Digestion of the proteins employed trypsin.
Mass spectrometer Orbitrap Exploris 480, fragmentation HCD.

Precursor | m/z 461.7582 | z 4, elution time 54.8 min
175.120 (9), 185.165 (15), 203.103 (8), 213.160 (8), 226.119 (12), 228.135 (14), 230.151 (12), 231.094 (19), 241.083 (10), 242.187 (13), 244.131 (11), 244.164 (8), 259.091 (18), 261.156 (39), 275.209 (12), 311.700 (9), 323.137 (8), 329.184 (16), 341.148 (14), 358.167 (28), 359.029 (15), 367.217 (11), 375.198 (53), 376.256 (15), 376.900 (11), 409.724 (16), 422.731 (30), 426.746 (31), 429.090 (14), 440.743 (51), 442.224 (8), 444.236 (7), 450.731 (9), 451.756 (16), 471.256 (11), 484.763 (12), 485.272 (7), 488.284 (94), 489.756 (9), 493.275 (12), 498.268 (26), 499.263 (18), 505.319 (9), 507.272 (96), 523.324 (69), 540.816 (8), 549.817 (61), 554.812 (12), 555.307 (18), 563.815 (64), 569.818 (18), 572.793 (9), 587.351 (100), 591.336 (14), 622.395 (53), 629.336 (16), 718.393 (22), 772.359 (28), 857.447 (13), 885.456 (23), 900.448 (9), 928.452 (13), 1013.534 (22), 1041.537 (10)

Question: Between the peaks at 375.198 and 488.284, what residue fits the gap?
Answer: With a residue mass of 113.084, leucine or isoleucine (L/I) matches the gap of 113.086.

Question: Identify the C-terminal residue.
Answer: The residue is lysine (K).

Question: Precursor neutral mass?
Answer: It comes to 1843.004 Da, via (m/z − 1.00728) × 4.

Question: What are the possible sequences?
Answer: IKTQEREQIMVLNNK 99%

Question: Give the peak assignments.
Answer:
mz,ion
185.165,int. VL-CO
213.160,int. VL
228.135,int. LN
230.151,int. KT
242.187,b2+
244.131,y2-NH3+
261.156,y2+
358.167,y3-NH3+
375.198,y3+
471.256,y4-NH3+
488.284,y4+
498.268,b8-H2O++
507.272,b8++
554.812,b9-H2O++
555.307,b9-NH3++
563.815,b9++
587.351,y5+
629.336,b10++
718.393,y6+
857.447,y14-NH3++
1013.534,b8+

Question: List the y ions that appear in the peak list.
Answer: y2, y3, y4, y5 and y6.

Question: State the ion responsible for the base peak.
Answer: m/z 587.351 corresponds to y5+, i.e. the last 5 residues (VLNNK), charge 1+.

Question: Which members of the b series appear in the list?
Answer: b2, b8, b9 and b10.